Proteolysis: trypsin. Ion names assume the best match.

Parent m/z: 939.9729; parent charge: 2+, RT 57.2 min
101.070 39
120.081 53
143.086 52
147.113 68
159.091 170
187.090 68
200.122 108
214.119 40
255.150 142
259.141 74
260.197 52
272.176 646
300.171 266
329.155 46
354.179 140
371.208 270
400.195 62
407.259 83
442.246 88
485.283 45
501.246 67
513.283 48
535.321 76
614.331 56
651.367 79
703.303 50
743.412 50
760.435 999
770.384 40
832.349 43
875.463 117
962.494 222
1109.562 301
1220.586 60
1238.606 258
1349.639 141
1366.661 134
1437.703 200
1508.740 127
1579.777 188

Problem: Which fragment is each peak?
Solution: 147.11 y1, 260.20 y2, 535.32 y4, 760.44 y6, 875.46 y7, 962.49 y8, 1109.56 y9, 1238.61 y10, 1366.66 y11, 1437.70 y12, 1508.74 y13, 1579.78 y14, 300.17 b2, 371.21 b3, 442.25 b4, 513.28 b5, 770.38 b7, 743.41 y6-NH3, 1220.59 y10-H2O, 1349.64 y11-NH3, 272.18 a2, 214.12 internal AAA, 354.18 internal PQQ, 501.25 internal PQQF, 614.33 internal PQQFL, 101.07 immonium Q, 120.08 immonium F, 159.09 immonium W

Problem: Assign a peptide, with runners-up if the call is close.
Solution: WIAAAQEFSDPQQFLK
Estimated probability: 99%
Other candidates: n/a